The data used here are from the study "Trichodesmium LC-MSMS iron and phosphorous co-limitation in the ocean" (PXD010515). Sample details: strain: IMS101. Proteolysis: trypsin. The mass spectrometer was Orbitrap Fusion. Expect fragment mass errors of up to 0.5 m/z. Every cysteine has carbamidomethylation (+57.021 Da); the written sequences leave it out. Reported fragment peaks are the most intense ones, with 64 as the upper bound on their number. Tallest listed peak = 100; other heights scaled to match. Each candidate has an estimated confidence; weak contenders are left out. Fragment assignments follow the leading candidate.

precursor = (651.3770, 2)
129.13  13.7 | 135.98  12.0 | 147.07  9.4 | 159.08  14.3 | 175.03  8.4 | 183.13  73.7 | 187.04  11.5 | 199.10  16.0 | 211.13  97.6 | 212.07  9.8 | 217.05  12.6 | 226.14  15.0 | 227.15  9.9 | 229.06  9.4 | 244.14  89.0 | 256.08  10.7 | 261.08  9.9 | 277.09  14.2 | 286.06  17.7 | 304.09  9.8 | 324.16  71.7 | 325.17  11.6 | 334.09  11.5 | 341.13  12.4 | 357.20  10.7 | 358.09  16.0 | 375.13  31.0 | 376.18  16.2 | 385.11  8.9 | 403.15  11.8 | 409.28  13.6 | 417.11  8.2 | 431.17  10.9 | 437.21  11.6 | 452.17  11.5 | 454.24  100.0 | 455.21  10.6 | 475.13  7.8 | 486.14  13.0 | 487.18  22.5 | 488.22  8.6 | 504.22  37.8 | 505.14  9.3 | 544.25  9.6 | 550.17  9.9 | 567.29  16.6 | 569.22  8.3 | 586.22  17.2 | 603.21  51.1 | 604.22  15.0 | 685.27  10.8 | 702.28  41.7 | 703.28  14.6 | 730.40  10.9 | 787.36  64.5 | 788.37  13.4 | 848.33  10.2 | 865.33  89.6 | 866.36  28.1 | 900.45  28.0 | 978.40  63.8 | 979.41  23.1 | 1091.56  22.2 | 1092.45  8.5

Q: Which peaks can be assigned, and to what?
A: 129.13 y1-18, 135.98 immonium Y, 147.07 y1, 183.13 a2, 211.13 b2, 261.08 y2, 324.16 b3, 357.20 y3-18, 358.09 y3-17, 375.13 y3, 409.28 a4, 437.21 b4, 486.14 y4-18, 487.18 y4-17, 488.22 y4-17 13C, 504.22 y4, 505.14 y4 13C, 603.21 y5, 604.22 y5 13C, 685.27 y6-17, 702.28 y6, 703.28 y6 13C, 848.33 y7-17, 865.33 y7, 866.36 y7 13C, 978.40 y8, 979.41 y8 13C, 1091.56 y9, 1092.45 y9 13C

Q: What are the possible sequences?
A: LPIIYVVENNK
Match confidence: confident, 99%